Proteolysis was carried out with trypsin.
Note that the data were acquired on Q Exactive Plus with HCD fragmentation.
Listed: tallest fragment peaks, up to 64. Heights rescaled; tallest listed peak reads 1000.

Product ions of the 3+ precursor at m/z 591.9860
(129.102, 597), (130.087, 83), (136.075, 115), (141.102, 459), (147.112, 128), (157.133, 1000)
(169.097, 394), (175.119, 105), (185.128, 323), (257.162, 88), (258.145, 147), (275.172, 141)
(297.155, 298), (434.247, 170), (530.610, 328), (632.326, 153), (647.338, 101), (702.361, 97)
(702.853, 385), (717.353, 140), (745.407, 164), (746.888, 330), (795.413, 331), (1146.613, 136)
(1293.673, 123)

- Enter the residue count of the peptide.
  Its length is 16 residues.

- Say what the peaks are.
  147.112 y1 +K, 275.172 y2 +Q, 632.326 y5 +EVE, 745.407 y6 +L, 1146.613 y10, 1293.673 y11 +F, 647.338 y11^2, 746.888 y13^2 +AQ, 795.413 y14^2 +P, 530.610 y14^3, 185.128 b2 +AL, 129.102 y1-H2O, 130.087 y1-NH3, 257.162 y2-H2O, 258.145 y2-NH3, 702.361 y12-H2O^2, 702.853 y12-NH3^2, 157.133 a2, 141.102 int(PA-CO), 169.097 int(PA), 297.155 int(PAQ)

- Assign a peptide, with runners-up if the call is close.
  {"ALPAQFDASKLEVEQK": "confident"}